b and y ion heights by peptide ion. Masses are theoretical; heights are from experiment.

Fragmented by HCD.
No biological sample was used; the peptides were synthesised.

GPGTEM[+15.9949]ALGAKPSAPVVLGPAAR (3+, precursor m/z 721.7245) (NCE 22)
155.0815 9 b2+
175.1190 7 y1+
212.1030 7 b3+
313.1506 14 b4+
414.2459 29 y4+
440.2742 75 y9++
442.1932 12 b5+
471.2674 100 y5+
563.7817 6 b12++
567.8351 80 y12++
584.3515 38 y6+
607.2977 7 b13++
631.8826 19 y13++
642.8163 40 b14++
683.4199 35 y7+
691.3427 18 b15++
695.9119 52 y15++
740.8768 20 b16++
752.4539 17 y16++
773.3498 28 b8+
782.4883 8 y8+
787.9725 15 y17++
790.4111 32 b17++
830.3713 7 b9+
846.9531 35 b18++
861.4902 33 y18++
879.5411 73 y9+
901.4084 38 b10+
926.0115 27 y19++
1005.0460 25 y21++
1029.5034 34 b11+
1134.6630 24 y12+
1284.6252 19 b14+

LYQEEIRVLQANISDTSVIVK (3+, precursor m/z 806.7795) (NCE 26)
147.1128 9 y1+
246.1812 9 y2+
277.1547 30 b2+
359.2653 8 y3+
405.2133 19 b3+
458.3337 3 y4+
466.7455 8 b7++
481.2819 3 y9++
516.2797 14 b8++
534.2559 6 b4+
545.3657 5 y5+
572.8217 5 b9++
636.8510 24 b10++
637.8512 3 y12++
646.4134 15 y6+
663.2985 7 b5+
672.3695 15 b11++
729.3910 19 b12++
761.4404 17 y7+
776.3825 4 b6+
785.9330 8 b13++
821.9780 13 y15++
848.4724 100 y8+
878.5200 23 y16++
932.4836 7 b7+
943.0413 13 y17++
961.5565 24 y9+
1007.5626 57 y18++
1031.5520 18 b8+
1071.5919 53 y19++
1075.5994 28 y10+
1144.6361 23 b9+
1146.6365 23 y11+
1153.1235 12 y20++
1272.6947 9 b10+
1274.6951 10 y12+
1343.7318 6 b11+
1457.7747 12 b12+

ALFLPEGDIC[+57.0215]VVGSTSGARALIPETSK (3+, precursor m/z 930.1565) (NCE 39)
147.1128 17 y1+
185.1284 100 b2+
234.1448 19 y2+
332.1969 71 b3+
335.1925 33 y3+
445.2809 2 b4+
464.2351 6 y4+
561.2878 72 y5+
674.3719 4 y6+
737.8966 5 y15++
787.4308 6 y16++
836.9650 1 y17++
858.4931 2 y8+
916.9803 2 y18++
1014.5942 4 y9+
1059.5466 2 y21++
1142.6528 4 y11+
1172.5942 2 y23++
1229.6848 4 y12+
1330.7325 5 y13+
1417.7645 7 y14+
1474.7860 30 y15+
1573.8544 19 y16+
1672.9229 7 y17+
1832.9535 5 y18+

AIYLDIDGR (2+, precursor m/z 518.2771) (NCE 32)
175.1190 3 y1+
185.1284 33 b2+
232.1404 46 y2+
344.6848 1 y6++
347.1674 10 y3+
348.1918 17 b3+
426.2165 2 y7++
460.2514 31 y4+
575.2784 90 y5+
688.3624 58 y6+
851.4258 100 y7+
964.5098 1 y8+

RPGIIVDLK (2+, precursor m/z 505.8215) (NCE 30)
147.1128 23 y1+
254.1611 2 b2+
260.1969 58 y2+
269.1790 1 b5++
318.7132 1 b6++
375.2238 3 y3+
376.2267 3 b7++
424.2667 3 b4+
427.7709 1 y8++
474.2922 2 y4+
537.3508 6 b5+
587.3763 1 y5+
636.4191 5 b6+
751.4461 100 b7+
757.4818 1 y7+
854.5346 2 y8+
864.5302 13 b8+

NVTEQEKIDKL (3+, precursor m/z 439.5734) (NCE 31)
132.1019 65 y1+
214.1186 21 b2+
260.1969 69 y2+
375.2238 32 y3+
437.2556 25 y7++
488.3079 40 y4+
501.7769 39 y8++
552.3008 100 y9++
616.4028 32 y5+
745.4454 42 y6+
873.5040 33 y7+

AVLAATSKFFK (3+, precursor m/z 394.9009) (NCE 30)
147.1128 32 y1+
171.1128 64 b2+
221.1284 1 y3++
284.1969 6 b3+
294.1812 19 y2+
328.6920 3 y5++
379.2158 28 y6++
414.7343 45 y7++
441.2496 56 y3+
450.2529 53 y8++
506.7949 24 y9++
556.3292 1 y10++
569.3446 16 y4+
656.3766 43 y5+
757.4243 66 y6+
828.4614 100 y7+
899.4985 64 y8+
1012.5826 1 y9+

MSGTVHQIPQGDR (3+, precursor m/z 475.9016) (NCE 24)
175.1190 2 y1+
219.0798 8 b2+
276.1013 1 b3+
286.6430 10 y5++
307.1418 1 b6++
343.1850 1 y6++
347.1674 3 y3+
371.1711 6 b7++
377.1489 1 b4+
407.2143 1 y7++
427.7131 2 b8++
475.7438 11 y8++
476.2395 14 b9++
525.2780 3 y9++
572.2787 37 y5+
575.8018 3 y10++
604.3126 38 y11++
613.2762 1 b6+
647.8286 100 y12++
685.3628 6 y6+
741.3348 4 b7+
813.4213 5 y7+
854.4189 3 b8+
950.4802 2 y8+
951.4717 1 b9+
1049.5487 1 y9+

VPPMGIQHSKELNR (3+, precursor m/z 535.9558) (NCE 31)
175.1190 3 y1+
197.1284 12 b2+
289.1619 1 y2+
294.1812 1 b3+
330.1954 1 y5++
373.7114 2 y6++
402.2459 2 y3+
442.2408 1 y7++
482.2432 1 b5+
506.2701 1 y8++
531.2885 3 y4+
562.8122 1 y9++
591.3229 12 y10++
656.8431 9 y11++
659.3835 3 y5+
705.3695 100 y12++
746.4155 5 y6+
753.8959 8 y13++
883.4744 5 y7+
1011.5330 3 y8+
1181.6385 1 y10+
1312.6791 1 y11+

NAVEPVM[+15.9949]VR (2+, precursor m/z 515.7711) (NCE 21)
175.1190 1 y1+
186.0873 45 b2+
274.1874 1 y2+
285.1557 73 b3+
309.1756 11 y5++
373.6969 3 y6++
414.1983 34 b4+
421.2228 1 y3+
423.2311 18 y7++
458.7497 5 y8++
520.2912 2 y4+
610.3195 1 b6+
617.3439 93 y5+
746.3865 100 y6+
757.3549 1 b7+
845.4550 48 y7+
856.4233 1 b8+
916.4921 1 y8+

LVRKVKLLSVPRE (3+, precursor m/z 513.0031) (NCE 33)
148.0604 3 y1+
213.1598 3 b2+
250.6450 1 y4++
298.7158 3 b5++
304.1616 1 y2+
350.7030 2 y6++
362.7632 51 b6++
369.2609 4 b3+
401.2143 35 y3+
407.2451 1 y7++
419.3053 59 b7++
471.2926 4 y8++
475.8473 59 b8++
497.3558 8 b4+
500.2827 16 y4+
519.3633 10 b9++
520.8268 1 y9++
568.8975 12 b10++
584.8743 1 y10++
587.3148 100 y5+
596.4243 12 b5+
662.9248 2 y11++
700.3988 57 y6+
712.4590 2 y12++
724.5192 19 b6+
813.4828 18 y7+
837.6033 5 b7+
941.5778 2 y8+
950.6873 1 b8+

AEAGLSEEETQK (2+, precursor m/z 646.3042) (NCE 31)
147.1128 19 y1+
201.0870 88 b2+
272.1241 20 b3+
275.1714 7 y2+
329.1456 22 b4+
376.2191 16 y3+
382.1771 3 y6++
442.2296 7 b5+
482.2351 5 y8++
505.2617 11 y4+
510.7458 2 y9++
529.2617 3 b6+
546.2644 5 y10++
634.3043 18 y5+
763.3469 24 y6+
850.3788 100 y7+
963.4630 15 y8+
1020.4844 40 y9+
1091.5215 43 y10+

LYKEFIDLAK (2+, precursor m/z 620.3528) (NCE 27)
147.1128 14 y1+
218.1499 10 y2+
277.1547 19 b2+
331.2340 16 y3+
405.2496 5 b3+
446.2609 9 y4+
455.2395 1 b7++
482.2791 100 y8++
511.7815 1 b8++
534.2922 14 b4+
559.3450 9 y5+
563.8108 47 y9++
681.3607 4 b5+
706.4134 31 y6+
794.4447 4 b6+
835.4560 67 y7+
909.4716 12 b7+
963.5510 67 y8+
1022.5557 4 b8+
1093.5928 6 b9+
1126.6143 7 y9+

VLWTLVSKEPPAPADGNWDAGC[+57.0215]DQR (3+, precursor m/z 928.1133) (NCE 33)
175.1190 17 y1+
213.1598 15 b2+
303.1775 100 y2+
418.2045 6 y3+
500.2867 12 b4+
578.2351 6 y4+
613.3708 4 b5+
635.2566 25 y5+
661.3793 5 b12++
706.2937 76 y6+
731.2943 38 y13++
815.3392 12 y15++
821.3206 46 y7+
1007.4000 25 y8+
1121.4429 9 y9+
1153.6616 7 b10+
1178.4644 49 y10+
1293.4913 19 y11+
1321.7515 8 b12+
1364.5284 10 y12+
1461.5812 32 y13+
1532.6183 7 y14+
1629.6710 46 y15+